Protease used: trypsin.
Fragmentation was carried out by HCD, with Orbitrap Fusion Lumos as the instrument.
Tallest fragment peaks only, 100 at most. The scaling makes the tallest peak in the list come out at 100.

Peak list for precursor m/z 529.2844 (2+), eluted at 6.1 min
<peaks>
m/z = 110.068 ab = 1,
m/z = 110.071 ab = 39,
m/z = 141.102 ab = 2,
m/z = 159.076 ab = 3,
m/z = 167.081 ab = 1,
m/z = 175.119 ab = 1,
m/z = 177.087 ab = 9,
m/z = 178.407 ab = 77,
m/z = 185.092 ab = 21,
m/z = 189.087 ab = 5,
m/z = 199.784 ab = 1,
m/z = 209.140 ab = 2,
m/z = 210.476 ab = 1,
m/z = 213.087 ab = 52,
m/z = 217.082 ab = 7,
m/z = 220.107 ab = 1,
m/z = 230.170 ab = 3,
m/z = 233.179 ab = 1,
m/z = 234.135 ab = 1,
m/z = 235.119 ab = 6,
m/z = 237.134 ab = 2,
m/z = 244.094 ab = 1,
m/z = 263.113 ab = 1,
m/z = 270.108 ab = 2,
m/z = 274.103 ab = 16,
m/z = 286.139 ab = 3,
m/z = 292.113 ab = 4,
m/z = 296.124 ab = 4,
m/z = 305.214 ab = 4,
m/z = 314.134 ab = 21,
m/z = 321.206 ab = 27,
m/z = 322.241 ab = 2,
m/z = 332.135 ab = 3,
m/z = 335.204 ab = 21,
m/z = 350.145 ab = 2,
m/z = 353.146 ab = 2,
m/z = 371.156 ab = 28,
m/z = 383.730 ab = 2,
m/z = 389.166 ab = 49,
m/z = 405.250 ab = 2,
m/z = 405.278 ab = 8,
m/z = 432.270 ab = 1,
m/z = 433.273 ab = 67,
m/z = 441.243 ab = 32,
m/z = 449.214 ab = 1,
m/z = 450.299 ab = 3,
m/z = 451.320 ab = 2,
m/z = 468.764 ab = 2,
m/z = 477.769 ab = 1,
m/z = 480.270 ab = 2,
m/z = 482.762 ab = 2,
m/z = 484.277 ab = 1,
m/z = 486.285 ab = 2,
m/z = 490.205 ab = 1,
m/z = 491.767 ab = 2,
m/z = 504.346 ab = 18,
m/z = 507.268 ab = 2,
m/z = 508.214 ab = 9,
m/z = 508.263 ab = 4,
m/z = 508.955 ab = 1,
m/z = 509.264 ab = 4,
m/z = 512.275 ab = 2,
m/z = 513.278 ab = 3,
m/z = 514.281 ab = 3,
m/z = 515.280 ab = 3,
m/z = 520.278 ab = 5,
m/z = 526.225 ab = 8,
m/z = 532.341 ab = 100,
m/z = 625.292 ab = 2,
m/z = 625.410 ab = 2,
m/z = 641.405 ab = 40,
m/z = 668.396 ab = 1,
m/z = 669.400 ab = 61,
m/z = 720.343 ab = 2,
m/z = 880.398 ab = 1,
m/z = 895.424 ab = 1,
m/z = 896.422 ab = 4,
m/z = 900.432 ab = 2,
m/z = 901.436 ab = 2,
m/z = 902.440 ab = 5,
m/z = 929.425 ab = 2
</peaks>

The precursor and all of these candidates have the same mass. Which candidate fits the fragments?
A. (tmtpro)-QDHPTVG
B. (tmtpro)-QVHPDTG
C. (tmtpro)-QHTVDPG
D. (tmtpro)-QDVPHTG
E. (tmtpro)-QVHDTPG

Result: B, (tmtpro)-QVHPDTG. Per candidate, the matched b and y ions number 3 for A, 11 for B, 3 for C, 5 for D and 7 for E.

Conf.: 0.99
Peak assignments:
110.071	imm. H
159.076	y2-H2O
177.087	y2
185.092	int(PD-CO)
189.087	int(DT-CO)
209.140	int(VH-CO)
213.087	int(PD)
217.082	int(DT)
235.119	int(HP)
237.134	int(VH)
274.103	y3-H2O
292.113	y3
296.124	int(PDT-H2O)
305.214	whole tag
314.134	int(PDT)
350.145	int(HPD)
371.156	y4-H2O
383.730	b4^2+
389.166	y4
405.278	a1
433.273	b1
441.243	b5^2+
449.214	int(VHPD)
482.762	b6-H2O^2+
491.767	b6^2+
504.346	a2
508.214	y5-H2O
520.278	precursor-H2O^2+
526.225	y5
532.341	b2
625.292	y6
641.405	a3
669.400	b3